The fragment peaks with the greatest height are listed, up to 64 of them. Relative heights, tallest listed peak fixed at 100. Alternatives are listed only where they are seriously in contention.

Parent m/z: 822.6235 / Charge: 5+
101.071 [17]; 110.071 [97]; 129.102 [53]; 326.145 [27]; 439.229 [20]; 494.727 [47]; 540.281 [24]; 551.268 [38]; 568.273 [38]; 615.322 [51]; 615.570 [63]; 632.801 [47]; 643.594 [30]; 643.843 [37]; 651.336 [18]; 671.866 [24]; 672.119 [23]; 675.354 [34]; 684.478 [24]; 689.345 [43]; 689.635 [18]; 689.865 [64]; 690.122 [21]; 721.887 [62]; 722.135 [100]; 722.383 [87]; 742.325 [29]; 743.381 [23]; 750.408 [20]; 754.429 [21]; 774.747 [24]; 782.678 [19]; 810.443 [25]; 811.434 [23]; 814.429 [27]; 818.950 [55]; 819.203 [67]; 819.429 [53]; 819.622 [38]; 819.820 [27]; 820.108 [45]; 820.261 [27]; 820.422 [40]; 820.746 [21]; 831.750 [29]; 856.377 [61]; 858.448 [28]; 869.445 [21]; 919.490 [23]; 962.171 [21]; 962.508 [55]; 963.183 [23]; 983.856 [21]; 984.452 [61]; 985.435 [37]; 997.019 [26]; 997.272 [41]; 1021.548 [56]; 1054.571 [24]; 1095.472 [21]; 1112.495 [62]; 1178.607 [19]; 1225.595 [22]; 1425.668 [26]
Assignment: STHLEPGEHLYIPAGLVHAIGAGHLIAEIQQNSDTTYR - 0.90
PTMs: none
Molecular formula: C182H282N52O57
Monoisotopic mass: 4108.0766 Da
Precursor error: +1.1 ppm
Share of listed intensity explained: 39%
Cleavages seen: 17 of 37
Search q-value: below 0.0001
Protein: Mannose-6-phosphate isomerase (Amuc_1245, B2URI5)
Location: 158-195
Precursor neutral mass: 4108.081 Da
Order taken from the database: S1-H3, P6-H9, P13-L16, V17-H18, A19-H24, A27-E28, S33-D34, T35-R38
Annotated peaks:
  101.071 imm Q
  110.071 imm H
  326.145 b3+
  439.229 b4+
  494.727 b9++
  540.281 y4+
  551.268 b10++
  568.273 b5+
  632.801 b11++
  651.336 b18+++
  689.345 b12++
  742.325 y6+
  819.203 precursor-NH3^5
  820.108 b24+++
  856.377 y7+
  858.448 b16++
  962.171 b28+++
  962.508 b28+++ isotope
  984.452 y8+
  1095.472 y9-NH3+
  1112.495 y9+
  1225.595 y10+
  1425.668 y12+

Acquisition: The analysed material came from Akkermansia muciniphila ATCC BAA-835. Recorded for this sample: strain: MucT (ATCC BAA-835); material: cells; medium: basal medium; treatment: vehicle control; time: 12 h. Protease for the digest: trypsin. Tandem mass spectra were obtained on Orbitrap Exploris 480 by means of HCD fragmentation.